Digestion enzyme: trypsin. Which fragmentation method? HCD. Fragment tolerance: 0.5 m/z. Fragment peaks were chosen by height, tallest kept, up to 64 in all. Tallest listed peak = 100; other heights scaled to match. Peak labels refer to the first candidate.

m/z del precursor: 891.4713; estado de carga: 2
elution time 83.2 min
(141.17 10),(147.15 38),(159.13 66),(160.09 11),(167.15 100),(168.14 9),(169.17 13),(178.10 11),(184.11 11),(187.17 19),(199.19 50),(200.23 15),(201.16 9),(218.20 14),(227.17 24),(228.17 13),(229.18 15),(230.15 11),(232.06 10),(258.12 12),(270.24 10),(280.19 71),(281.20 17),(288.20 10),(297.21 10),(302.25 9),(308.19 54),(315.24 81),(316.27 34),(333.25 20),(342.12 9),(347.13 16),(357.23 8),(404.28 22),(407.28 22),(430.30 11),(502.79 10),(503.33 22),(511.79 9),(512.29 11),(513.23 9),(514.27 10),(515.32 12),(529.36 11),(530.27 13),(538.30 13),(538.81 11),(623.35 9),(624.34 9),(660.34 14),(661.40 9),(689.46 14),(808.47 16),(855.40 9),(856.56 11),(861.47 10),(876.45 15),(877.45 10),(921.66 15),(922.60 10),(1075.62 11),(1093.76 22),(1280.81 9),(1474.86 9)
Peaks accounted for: y1 +K (147.15), y2 +W (333.25), y3 +A (404.28), y4 +V (503.33), y5 +W (689.46), y7 +TA (861.47), y13 (1474.86), b2 +H[+57.0215]I (308.19), b3 +V (407.28), b5 +SE (623.35), b7 +QG (808.47), b8 +I (921.66), b9 2+ +T (511.79), b10 +A (1093.76), y2-H2O (315.24), b10-H2O (1075.62), a1 (167.15), a2 (280.19), immonium W (159.13), b8 isotope (922.60)
Leading candidate: H[+57.0215]IVSEQGITAWVAWK (0.50) or [+57.0215]-HIVSEQGITAWVAWK (0.25)
Observed mass: 1780.928 Da